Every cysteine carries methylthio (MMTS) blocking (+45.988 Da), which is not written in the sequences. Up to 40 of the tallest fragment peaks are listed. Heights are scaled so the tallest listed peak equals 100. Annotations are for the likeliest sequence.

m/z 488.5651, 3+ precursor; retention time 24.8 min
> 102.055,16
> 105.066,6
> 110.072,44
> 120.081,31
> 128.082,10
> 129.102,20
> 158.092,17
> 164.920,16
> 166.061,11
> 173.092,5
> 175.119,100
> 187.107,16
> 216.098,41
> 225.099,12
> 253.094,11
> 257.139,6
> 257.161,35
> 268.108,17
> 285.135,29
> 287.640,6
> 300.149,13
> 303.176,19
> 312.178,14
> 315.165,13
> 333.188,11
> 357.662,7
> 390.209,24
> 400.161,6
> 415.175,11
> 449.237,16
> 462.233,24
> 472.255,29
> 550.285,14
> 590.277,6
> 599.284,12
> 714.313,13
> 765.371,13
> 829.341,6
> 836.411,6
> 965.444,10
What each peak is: {"175.119": "y1", "110.072": "Imm-H", "216.098": "int SQ", "120.081": "Imm-F", "285.135": "b2", "158.092": "y1-NH3", "449.237": "y3", "102.055": "Imm-E", "312.178": "y2", "550.285": "y4", "765.371": "y6", "225.099": "int HD-CO", "253.094": "int HD", "400.161": "b3", "836.411": "y7", "590.277": "y10++", "257.139": "a2"}
Top candidate: FHDVEASQTHHR
Estimated probability: 0.99
Other candidates: none found
Elemental formula: C62H90N22O20 | Monoisotopic mass: 1462.6702 Da | Error: +2.2 ppm | Matched intensity: 53% | Backbone bonds with an ion: 8 of 11 | Source protein: Arginine permease CAN1 (CAN1, P04817) | Species: Saccharomyces cerevisiae | Observed mass: 1462.673 Da | Residues whose order the peaks leave open: F1-H2, V4-E5, S7-Q8

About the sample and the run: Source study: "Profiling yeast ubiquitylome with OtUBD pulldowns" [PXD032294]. Material from Saccharomyces cerevisiae was analysed. Enzymatic digestion was performed using trypsin. The instrument was Q Exactive.